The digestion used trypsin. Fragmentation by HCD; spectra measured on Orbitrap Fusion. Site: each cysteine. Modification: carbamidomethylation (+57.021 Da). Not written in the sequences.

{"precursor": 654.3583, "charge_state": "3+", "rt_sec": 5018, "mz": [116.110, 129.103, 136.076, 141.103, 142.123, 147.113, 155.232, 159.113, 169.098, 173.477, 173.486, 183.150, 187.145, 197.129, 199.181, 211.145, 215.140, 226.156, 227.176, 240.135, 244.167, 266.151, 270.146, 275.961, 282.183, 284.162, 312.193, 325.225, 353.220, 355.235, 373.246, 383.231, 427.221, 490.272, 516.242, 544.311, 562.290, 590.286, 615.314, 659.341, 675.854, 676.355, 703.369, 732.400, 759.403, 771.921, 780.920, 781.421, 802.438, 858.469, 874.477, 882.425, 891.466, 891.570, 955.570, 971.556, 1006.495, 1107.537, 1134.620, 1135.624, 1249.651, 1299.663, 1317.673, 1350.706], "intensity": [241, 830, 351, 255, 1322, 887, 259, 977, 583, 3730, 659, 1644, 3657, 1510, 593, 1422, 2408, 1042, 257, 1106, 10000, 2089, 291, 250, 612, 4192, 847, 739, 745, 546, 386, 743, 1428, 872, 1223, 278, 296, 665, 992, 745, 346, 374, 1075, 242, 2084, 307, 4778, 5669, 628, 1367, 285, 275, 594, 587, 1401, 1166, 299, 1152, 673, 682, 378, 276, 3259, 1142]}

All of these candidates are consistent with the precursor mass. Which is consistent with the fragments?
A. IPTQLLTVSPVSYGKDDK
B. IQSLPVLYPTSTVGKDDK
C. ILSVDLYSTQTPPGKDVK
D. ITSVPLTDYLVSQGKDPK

Choice D, ITSVPLTDYLVSQGKDPK. Matched b and y ions stand at 4 for A, 2 for B, 3 for C and 13 for D.

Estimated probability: 99%
Fragment ions:
| m/z | ion |
|---|---|
| 147.113 | y1+ |
| 244.167 | y2+ |
| 544.311 | y5+ |
| 759.403 | y7+ |
| 858.469 | y8+ |
| 971.556 | y9+ |
| 1134.620 | y10+ |
| 1249.651 | y11+ |
| 1350.706 | y12+ |
| 675.854 | y12++ |
| 732.400 | y13++ |
| 780.920 | y14++ |
| 215.140 | b2+ |
| 129.103 | y1-H2O+ |
| 226.156 | y2-H2O+ |
| 771.921 | y14-H2O++ |
| 197.129 | b2-H2O+ |
| 284.162 | b3-H2O+ |
| 383.231 | b4-H2O+ |
| 187.145 | a2+ |
| 183.150 | int. PL-CO |
| 211.145 | int. PL |
| 312.193 | int. PLT |
| 427.221 | int. PLTD |
| 590.286 | int. PLTDY |
| 703.369 | int. PLTDYL |
| 136.076 | immonium Y |
| 676.355 | y12++ iso1 |
| 781.421 | y14++ iso1 |
| 1135.624 | y10+ iso1 |